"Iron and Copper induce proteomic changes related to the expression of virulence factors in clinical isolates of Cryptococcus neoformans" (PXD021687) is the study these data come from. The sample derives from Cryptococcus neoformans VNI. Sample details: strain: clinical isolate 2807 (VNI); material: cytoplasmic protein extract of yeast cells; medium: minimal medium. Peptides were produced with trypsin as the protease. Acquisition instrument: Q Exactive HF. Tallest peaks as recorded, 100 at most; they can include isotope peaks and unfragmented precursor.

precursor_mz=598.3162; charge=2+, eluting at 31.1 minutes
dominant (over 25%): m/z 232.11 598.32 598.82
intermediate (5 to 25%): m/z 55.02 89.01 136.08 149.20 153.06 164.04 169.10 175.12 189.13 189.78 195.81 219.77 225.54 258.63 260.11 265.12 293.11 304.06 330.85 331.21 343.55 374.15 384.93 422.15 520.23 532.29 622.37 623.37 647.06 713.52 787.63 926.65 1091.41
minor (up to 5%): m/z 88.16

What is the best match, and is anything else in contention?
C(cam)VNSIYKGVR [99%]

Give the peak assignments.
136.08	imm(Y)
175.12	y1
232.11	a2
260.11	b2
331.21	y3
374.15	b3
598.32	parent++
598.82	parent++ isotope
622.37	y5
623.37	y5 isotope

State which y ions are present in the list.
y1, y3 and y5.

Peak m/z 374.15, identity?
Assignment for m/z 374.15: b3, i.e. the first 3 residues (CVN), charge 1+.

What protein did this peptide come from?
Glucose-methanol-choline oxidoreductase (CNAG_05258, J9VS38), residues 208 to 217.

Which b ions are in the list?
b2 and b3.